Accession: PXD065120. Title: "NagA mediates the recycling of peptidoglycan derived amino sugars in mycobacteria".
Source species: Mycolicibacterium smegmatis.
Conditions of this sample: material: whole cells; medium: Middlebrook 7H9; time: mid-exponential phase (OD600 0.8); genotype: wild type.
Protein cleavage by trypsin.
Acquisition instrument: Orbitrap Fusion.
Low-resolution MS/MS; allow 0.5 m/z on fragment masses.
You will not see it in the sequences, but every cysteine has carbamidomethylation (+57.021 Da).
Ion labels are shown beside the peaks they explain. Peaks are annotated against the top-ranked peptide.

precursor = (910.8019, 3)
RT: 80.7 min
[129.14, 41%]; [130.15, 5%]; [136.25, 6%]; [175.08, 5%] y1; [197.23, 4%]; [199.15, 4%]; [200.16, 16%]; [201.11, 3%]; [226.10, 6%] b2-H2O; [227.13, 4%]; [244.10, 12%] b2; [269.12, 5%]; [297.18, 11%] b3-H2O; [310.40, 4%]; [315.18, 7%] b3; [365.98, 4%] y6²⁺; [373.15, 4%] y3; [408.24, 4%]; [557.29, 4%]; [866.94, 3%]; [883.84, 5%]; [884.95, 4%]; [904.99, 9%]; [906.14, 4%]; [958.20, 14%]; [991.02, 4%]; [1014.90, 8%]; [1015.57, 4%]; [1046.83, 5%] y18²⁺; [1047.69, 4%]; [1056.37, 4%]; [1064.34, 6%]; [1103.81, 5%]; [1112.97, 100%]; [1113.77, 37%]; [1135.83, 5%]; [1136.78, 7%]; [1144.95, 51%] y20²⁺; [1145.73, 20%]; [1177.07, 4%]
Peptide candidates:
1. ENAKPVIVATQM(ox)LESMIENSRPTR, 0.50
2. ENAKPVIVATQMLESM(ox)IENSRPTR, 0.40
The doubt is over which residue is modified.
From protein: Pyruvate kinase (pyk, I7GAS3) | Position in protein: 267-290 | Precursor neutral mass: 2729.384 Da